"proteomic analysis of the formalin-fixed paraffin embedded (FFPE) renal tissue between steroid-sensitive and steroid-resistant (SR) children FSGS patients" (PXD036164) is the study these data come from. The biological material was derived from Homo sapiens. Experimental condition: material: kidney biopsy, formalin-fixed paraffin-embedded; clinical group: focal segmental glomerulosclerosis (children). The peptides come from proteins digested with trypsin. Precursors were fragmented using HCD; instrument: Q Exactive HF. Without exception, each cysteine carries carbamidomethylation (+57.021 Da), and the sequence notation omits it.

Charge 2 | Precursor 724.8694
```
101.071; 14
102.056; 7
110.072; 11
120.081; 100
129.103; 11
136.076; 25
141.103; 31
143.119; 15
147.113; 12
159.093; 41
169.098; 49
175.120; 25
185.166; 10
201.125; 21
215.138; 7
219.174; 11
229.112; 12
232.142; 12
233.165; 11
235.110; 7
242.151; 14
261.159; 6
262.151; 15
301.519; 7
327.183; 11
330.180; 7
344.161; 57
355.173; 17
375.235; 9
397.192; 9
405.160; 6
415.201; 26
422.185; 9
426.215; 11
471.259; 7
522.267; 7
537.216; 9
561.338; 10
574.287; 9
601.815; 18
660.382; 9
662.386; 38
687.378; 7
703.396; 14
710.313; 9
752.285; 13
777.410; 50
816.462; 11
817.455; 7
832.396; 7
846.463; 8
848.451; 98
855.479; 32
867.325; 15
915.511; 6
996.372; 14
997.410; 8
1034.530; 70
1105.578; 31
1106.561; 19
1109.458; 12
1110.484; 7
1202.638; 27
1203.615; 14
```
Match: (+27.99)-AFPAWADTSVLSR
Estimated probability: 90%
Modifications: formylation on the N-terminus | Elemental formula: C66H97N17O20 | Monoisotopic mass: 1447.7096 Da | Intensity explained: 60% | Cleavages seen: 10 of 12 | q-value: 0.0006 | Source protein: Methylmalonate-semialdehyde/malonate-semialdehyde dehydrogenase [acylating], mitochondrial (ALDH6A1, Q02252) | Residues: 89-101
Peak annotations:
```
101.071; 14 <none>
102.056; 7 <none>
110.072; 11 <none>
120.081; 100 <immonium F>
129.103; 11 <none>
136.076; 25 <none>
141.103; 31 <PA-CO internal>
143.119; 15 <none>
147.113; 12 <none>
159.093; 41 <immonium W>
169.098; 49 <PA internal>
175.120; 25 <y1>
185.166; 10 <none>
201.125; 21 <LS internal>
215.138; 7 <none>
219.174; 11 <none>
229.112; 12 <none>
232.142; 12 <none>
233.165; 11 <none>
235.110; 7 <none>
242.151; 14 <none>
261.159; 6 <none>
262.151; 15 <y2>
301.519; 7 <none>
327.183; 11 <none>
330.180; 7 <none>
344.161; 57 <b3>
355.173; 17 <none>
375.235; 9 <y3>
397.192; 9 <b4-H2O>
405.160; 6 <none>
415.201; 26 <b4>
422.185; 9 <none>
426.215; 11 <PAWA internal>
471.259; 7 <none>
522.267; 7 <none>
537.216; 9 <none>
561.338; 10 <y5>
574.287; 9 <none>
601.815; 18 <y11 2+>
660.382; 9 <none>
662.386; 38 <y6>
687.378; 7 <none>
703.396; 14 <none>
710.313; 9 <none>
752.285; 13 <none>
777.410; 50 <y7>
816.462; 11 <none>
817.455; 7 <none>
832.396; 7 <none>
846.463; 8 <none>
848.451; 98 <y8>
855.479; 32 <none>
867.325; 15 <none>
915.511; 6 <none>
996.372; 14 <none>
997.410; 8 <none>
1034.530; 70 <y9>
1105.578; 31 <y10>
1106.561; 19 <none>
1109.458; 12 <none>
1110.484; 7 <none>
1202.638; 27 <y11>
1203.615; 14 <none>
```